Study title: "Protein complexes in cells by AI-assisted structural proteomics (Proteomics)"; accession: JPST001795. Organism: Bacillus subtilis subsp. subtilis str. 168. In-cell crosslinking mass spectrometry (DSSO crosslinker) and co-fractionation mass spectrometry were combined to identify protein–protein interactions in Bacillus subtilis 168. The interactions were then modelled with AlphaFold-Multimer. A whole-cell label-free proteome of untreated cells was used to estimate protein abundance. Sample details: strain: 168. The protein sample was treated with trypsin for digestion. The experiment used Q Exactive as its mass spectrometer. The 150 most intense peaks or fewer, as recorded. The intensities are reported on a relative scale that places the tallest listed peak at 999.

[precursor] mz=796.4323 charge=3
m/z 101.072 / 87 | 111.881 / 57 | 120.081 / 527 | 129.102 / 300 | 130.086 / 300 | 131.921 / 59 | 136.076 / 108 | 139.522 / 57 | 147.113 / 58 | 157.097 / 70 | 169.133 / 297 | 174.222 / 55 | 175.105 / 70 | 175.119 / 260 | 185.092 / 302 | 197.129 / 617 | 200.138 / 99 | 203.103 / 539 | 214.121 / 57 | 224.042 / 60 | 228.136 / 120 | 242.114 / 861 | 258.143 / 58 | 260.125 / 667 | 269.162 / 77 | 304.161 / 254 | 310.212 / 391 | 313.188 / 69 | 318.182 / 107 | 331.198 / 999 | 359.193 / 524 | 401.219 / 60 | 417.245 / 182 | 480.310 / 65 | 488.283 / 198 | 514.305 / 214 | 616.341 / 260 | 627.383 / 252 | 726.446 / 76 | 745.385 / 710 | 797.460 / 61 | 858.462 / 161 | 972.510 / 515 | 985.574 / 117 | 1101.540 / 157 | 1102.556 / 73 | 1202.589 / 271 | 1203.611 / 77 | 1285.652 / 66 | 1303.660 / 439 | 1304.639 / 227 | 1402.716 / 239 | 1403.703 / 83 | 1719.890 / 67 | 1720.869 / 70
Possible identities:
#1 TTGVPVIFGIVTTENIEQAIER, very high, 99%
Formula: C106H175N27O35; Error: +0.3 ppm; Source protein: 6,7-dimethyl-8-ribityllumazine synthase (ribH, P11998); Residues: 106-127; Protein's organism: Bacillus subtilis; Precursor neutral mass: 2386.275 Da; Specificity: one end was not made by the enzyme; Stretches of unproven order: P5-I7, F8-I10
Ions assigned: 331.198 is a4; 242.114 is b3-H2O; 745.385 is y6; 260.125 is b3; 197.129 is int VP; 203.103 is b2; 120.081 is immonium F; 359.193 is b4; 972.510 is y8; 1303.660 is y11; 310.212 is int PVI; 185.092 is b2-H2O; 129.102 is int GV-CO; 169.133 is int VP-CO; 1202.589 is y10; 175.119 is y1; 616.341 is y5; 304.161 is y2; 627.383 is int PVIFGI; 1402.716 is y12; 514.305 is int PVIFG; 488.283 is y4; 417.245 is y3; 858.462 is y7; 1101.540 is y9; 228.136 is int NI; 985.574 is b10; 318.182 is int IFG; 200.138 is int NI-CO; 101.072 is immonium Q; 157.097 is int GV; 175.105 is a2; 313.188 is int QAI; 1719.890 is y15; 1285.652 is y11-H2O; 258.143 is int TGV